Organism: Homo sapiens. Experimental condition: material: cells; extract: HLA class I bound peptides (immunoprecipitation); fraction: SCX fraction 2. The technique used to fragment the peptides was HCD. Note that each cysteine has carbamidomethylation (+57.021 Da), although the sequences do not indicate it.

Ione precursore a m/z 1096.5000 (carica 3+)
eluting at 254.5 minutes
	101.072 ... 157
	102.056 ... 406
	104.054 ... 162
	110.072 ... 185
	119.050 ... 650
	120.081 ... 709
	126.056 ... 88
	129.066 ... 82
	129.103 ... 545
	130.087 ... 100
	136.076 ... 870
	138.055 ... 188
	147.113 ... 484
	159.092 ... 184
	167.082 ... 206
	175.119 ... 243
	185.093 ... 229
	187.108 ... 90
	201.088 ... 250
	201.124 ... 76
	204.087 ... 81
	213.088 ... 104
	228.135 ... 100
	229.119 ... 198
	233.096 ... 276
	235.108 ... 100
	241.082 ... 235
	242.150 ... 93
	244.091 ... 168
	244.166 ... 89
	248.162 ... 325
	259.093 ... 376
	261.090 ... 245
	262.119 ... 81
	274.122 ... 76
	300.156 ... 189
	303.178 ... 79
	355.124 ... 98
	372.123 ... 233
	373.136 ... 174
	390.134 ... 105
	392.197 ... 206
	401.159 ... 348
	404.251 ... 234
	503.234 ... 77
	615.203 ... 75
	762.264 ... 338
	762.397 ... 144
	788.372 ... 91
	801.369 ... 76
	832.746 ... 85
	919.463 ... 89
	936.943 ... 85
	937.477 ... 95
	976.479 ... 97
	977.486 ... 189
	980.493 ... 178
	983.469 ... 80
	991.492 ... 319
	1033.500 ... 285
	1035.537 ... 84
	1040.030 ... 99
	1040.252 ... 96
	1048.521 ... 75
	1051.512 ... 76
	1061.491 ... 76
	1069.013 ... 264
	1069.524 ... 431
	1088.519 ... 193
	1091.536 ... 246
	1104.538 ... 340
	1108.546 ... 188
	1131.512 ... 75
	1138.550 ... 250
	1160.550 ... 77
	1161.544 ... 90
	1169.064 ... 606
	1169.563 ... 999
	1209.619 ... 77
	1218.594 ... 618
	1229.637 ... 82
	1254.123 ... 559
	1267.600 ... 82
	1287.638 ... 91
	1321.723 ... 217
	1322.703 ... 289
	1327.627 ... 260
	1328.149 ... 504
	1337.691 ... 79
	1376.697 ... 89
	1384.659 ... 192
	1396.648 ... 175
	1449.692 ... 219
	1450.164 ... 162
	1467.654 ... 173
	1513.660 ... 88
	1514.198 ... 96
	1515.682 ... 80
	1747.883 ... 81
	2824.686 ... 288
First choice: EMEENFAVEAANYQDTIGRLQDEIQNMK isolated at M+1
Assignment confidence: low
Other possibilities: EMEEN(deam)FAVEAANYQDTIGRLQDEIQNMK - very low
Protein: Vimentin (VIM, P08670)
Residues: 346-373
Species: Homo sapiens
Neutral mass: 3286.478 Da (M+1 peak)
Marked peaks under the best match: y1 147.113; y3 392.197; y8++ 503.234; y16++ 976.479; y17++ 1033.500; y18++ 1069.013; y19++ 1104.538; y20++ 1169.064; y21++ 1218.594; y22++ 1254.123; y23++ 1327.627; y24++ 1384.659; b2 261.090; b3 390.134; y1-H2O 129.103; y1-NH3 130.087; y20-NH3++ 1160.550; b3-H2O 372.123; b5-H2O 615.203; b6-H2O 762.264; a1 102.056; a2 233.096; AVE internal 300.156; EEN-H2O internal 355.124; EEN internal 373.136; imm Q 101.072; imm M 104.054; imm F 120.081; imm Y 136.076; y18++ isotope 1069.524; y20++ isotope 1169.563